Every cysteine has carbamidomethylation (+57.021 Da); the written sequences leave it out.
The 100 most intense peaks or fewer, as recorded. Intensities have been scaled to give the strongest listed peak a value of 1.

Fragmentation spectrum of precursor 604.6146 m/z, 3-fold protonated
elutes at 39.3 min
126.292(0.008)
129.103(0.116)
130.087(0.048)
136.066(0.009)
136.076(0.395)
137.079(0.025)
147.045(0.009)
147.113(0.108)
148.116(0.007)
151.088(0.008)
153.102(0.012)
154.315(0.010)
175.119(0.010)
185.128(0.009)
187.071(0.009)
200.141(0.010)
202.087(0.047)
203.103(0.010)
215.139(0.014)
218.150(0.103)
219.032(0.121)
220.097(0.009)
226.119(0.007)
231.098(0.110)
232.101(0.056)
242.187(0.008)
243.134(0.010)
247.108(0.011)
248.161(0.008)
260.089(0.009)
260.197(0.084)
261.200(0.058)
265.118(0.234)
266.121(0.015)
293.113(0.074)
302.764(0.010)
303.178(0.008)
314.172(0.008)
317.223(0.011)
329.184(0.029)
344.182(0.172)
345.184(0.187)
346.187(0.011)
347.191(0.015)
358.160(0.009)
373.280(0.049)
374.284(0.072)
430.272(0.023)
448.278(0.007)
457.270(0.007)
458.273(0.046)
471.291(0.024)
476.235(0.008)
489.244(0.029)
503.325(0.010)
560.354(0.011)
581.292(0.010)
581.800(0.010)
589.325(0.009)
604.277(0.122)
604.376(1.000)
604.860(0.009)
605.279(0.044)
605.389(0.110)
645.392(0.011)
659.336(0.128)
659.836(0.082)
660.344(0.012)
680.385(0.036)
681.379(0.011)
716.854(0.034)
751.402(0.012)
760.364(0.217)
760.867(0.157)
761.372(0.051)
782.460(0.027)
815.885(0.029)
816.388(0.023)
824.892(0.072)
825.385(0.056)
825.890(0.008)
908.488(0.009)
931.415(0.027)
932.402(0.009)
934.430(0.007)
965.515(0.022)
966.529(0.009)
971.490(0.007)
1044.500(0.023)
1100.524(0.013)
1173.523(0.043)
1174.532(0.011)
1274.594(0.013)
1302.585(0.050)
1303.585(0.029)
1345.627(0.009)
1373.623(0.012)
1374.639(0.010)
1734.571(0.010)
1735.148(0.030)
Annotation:
129.103,y1-H2O
130.087,y1-NH3
136.076,imm(Y)
137.079,imm(Y) iso1
147.113,y1
148.116,y1 iso1
200.141,y2-H2O
215.139,internal EL-CO
218.150,y2
243.134,internal EL
260.089,internal SDG
265.118,a2
266.121,a2 iso1
293.113,b2
329.184,y3-H2O
347.191,y3
476.235,y4
581.292,y10++
589.325,y5
659.336,y12++
659.836,y12++ iso1
716.854,y13++
760.364,y14++
760.867,y14++ iso1
761.372,y14++ iso2
815.885,y15-H2O++
816.388,y15-H2O++ iso1
824.892,y15++
934.430,y8
Top hit: YESDGVARSEELEEAK
Estimated probability: 0.99
Molecular formula: C75H118N20O32
Explained intensity: 40%
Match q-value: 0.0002
Residues whose order the peaks leave open: G5-V6, A7-R8, S9-E11

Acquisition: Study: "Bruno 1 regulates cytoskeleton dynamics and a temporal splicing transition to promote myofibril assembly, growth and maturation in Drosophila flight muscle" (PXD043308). The sample under study is from Drosophila melanogaster. Conditions of this sample: material: flight muscle. The enzyme used for digestion was trypsin. Fragmentation: HCD; instrument: Q Exactive HF.